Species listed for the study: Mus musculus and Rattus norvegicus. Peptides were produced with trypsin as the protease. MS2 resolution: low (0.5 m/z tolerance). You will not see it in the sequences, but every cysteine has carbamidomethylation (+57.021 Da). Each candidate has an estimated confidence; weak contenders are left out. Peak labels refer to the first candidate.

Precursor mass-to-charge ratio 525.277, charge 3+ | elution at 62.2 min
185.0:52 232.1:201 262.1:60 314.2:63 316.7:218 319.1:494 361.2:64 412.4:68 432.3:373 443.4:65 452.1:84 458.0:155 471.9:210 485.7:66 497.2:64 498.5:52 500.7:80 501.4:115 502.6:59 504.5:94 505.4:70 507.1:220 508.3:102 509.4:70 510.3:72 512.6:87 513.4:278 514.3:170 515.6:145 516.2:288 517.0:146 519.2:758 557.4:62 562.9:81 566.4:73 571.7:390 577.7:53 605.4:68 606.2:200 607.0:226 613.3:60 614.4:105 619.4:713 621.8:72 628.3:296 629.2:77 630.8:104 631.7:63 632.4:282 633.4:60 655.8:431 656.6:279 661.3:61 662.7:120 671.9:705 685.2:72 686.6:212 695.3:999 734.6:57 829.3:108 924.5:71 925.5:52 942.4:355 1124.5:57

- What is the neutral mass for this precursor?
  Using (m/z − 1.00728) × 3, the mass is 1572.809 Da.

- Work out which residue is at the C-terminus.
  Arginine, i.e. R.

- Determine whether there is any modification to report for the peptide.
  No, none to report.

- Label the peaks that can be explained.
  185.0 b2
232.1 y2
314.2 b3
316.7 y6^2+
319.1 y3
432.3 y4
471.9 b10^2+
557.4 y12-H2O^2+
562.9 b12-H2O^2+
566.4 y12^2+
571.7 b12^2+
614.4 y6-H2O
619.4 b13-H2O^2+
621.8 y13-H2O^2+
628.3 b13^2+
630.8 y13^2+
632.4 y6
633.4 y6 isotope
671.9 b14^2+
685.2 b7
695.3 y14^2+
829.3 b9
924.5 b10-H2O
925.5 b10-H2O isotope
942.4 b10
1124.5 b12-H2O

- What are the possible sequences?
  * ALEEAGNSGILSLSGR	high

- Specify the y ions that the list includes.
  y2, y3, y4, y6, y12, y13 and y14.

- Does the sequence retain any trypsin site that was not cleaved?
  The peptide contains none.

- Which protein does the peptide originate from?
  Leucine-rich repeat and calponin homology domain-containing protein 2 (Lrch2, Q3UMG5, Mus musculus), residues 91 to 106; the same sequence is also encoded elsewhere (other genes: 1).